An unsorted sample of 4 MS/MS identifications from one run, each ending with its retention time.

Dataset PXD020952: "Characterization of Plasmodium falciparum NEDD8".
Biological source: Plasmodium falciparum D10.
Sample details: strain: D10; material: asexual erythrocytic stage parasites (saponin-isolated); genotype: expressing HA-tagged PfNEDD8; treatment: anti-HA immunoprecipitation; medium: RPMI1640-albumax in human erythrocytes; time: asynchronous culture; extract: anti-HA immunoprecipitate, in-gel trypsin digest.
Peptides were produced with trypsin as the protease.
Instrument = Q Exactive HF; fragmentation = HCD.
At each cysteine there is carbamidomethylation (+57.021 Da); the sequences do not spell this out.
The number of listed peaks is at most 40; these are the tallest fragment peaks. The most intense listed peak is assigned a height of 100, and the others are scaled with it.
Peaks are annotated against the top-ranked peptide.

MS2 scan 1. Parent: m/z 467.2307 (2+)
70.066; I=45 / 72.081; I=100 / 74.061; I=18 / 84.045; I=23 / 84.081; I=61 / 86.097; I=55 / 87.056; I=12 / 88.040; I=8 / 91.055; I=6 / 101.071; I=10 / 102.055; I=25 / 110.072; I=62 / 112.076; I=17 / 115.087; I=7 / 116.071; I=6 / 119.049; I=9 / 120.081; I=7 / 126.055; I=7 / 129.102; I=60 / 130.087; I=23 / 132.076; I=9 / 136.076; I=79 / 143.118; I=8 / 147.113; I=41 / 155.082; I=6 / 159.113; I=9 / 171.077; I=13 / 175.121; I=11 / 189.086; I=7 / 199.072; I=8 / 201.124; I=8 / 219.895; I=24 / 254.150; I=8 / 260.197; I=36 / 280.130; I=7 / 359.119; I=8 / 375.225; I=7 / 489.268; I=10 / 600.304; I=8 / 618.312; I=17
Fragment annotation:
* 147.11 = y(1)
* 260.20 = y(2)
* 375.23 = y(3)
* 489.27 = y(4)
* 618.31 = y(5)
* 129.10 = y(1)-H2O
* 130.09 = y(1)-NH3
* 600.30 = y(5)-H2O
* 199.07 = b(2)-H2O
* 102.06 = a(1)
* 189.09 = a(2)
* 359.12 = int. END
* 72.08 = immonium V
* 84.05 = immonium E-H2O
* 84.08 = immonium K-NH3
* 86.10 = immonium L/I
* 87.06 = immonium N
* 88.04 = immonium D
Assignment: ESVENDIK 99%
RT (min): 15.8

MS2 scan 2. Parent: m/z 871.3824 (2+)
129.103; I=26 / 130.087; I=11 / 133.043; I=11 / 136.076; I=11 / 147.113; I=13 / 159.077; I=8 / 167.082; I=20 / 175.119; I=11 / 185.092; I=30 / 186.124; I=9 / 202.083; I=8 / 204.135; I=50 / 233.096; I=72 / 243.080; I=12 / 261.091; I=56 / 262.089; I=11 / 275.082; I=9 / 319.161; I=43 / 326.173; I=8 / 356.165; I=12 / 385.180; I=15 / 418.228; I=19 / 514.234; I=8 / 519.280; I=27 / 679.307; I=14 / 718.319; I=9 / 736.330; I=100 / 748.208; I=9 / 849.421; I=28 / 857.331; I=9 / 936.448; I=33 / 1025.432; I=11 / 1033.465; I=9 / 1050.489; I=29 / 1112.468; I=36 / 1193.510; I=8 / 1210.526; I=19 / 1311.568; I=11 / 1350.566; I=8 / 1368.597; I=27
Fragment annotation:
* 147.11 = y(1)
* 204.14 = y(2)
* 319.16 = y(3)
* 418.23 = y(4)
* 519.28 = y(5)
* 679.31 = y(6)
* 736.33 = y(7)
* 849.42 = y(8)
* 936.45 = y(9)
* 1050.49 = y(10)
* 1210.53 = y(11)
* 1311.57 = y(12)
* 1368.60 = y(13)
* 261.09 = b(2)
* 129.10 = y(1)-H2O
* 130.09 = y(1)-NH3
* 186.12 = y(2)-H2O
* 718.32 = y(7)-H2O
* 1033.47 = y(10)-NH3
* 1193.51 = y(11)-NH3
* 1350.57 = y(13)-H2O
* 243.08 = b(2)-H2O
* 356.17 = b(3)-H2O
* 514.23 = b(5)-H2O
* 233.10 = a(2)
* 159.08 = int. GT
* 202.08 = int. NS
* 262.09 = int. TC
* 275.08 = int. CN
* 133.04 = immonium C(cam)
Assignment: EMLGTCNSIGCTVDGK 99%
RT (min): 24.6

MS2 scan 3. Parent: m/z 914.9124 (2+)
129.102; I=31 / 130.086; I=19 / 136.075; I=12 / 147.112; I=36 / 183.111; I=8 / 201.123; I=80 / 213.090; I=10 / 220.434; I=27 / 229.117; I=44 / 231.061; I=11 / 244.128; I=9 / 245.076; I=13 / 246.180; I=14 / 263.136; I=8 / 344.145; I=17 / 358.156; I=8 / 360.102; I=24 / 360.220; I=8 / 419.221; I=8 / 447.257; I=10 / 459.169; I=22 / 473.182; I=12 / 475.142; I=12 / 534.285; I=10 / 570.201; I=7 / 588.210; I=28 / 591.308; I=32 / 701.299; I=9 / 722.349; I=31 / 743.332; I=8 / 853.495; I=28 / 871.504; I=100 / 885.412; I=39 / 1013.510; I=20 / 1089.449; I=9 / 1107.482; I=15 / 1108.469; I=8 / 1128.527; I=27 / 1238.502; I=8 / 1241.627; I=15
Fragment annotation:
* 147.11 = y(1)
* 246.18 = y(2)
* 360.22 = y(3)
* 447.26 = y(4)
* 534.29 = y(5)
* 591.31 = y(6)
* 722.35 = y(7)
* 885.41 = y(8)
* 1013.51 = y(9)
* 1128.53 = y(10)
* 1241.63 = y(11)
* 229.12 = b(2)
* 344.15 = b(3)
* 459.17 = b(4)
* 588.21 = b(5)
* 701.30 = b(6)
* 1107.48 = b(9)
* 1238.50 = b(10)
* 129.10 = y(1)-H2O
* 130.09 = y(1)-NH3
* 570.20 = b(5)-H2O
* 201.12 = a(2)
* 231.06 = int. DD
* 244.13 = int. DK
* 245.08 = int. DE
* 360.10 = int. DDE
* 473.18 = int. LDDE
* 136.08 = immonium Y
Assignment: DLDDELDKYMGSSNVK 99%
RT (min): 31.6

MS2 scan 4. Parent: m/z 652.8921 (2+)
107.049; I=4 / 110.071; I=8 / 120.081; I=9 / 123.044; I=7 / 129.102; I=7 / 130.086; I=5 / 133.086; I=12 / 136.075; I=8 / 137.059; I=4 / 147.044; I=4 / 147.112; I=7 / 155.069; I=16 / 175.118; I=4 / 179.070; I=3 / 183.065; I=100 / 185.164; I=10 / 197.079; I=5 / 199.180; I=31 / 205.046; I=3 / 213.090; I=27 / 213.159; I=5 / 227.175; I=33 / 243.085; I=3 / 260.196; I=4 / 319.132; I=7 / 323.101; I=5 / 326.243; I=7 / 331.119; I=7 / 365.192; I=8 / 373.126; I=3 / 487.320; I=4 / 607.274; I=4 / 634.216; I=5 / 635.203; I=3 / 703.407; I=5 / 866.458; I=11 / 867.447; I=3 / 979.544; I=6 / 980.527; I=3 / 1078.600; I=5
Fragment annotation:
* 147.11 = y(1)
* 260.20 = y(2)
* 487.32 = y(4)
* 866.46 = y(7)
* 979.54 = y(8)
* 227.18 = b(2)
* 326.24 = b(3)
* 129.10 = y(1)-H2O
* 130.09 = y(1)-NH3
* 199.18 = a(2)
* 136.08 = immonium Y
Assignment: LLVIYTDNILK 99%
RT (min): 35.1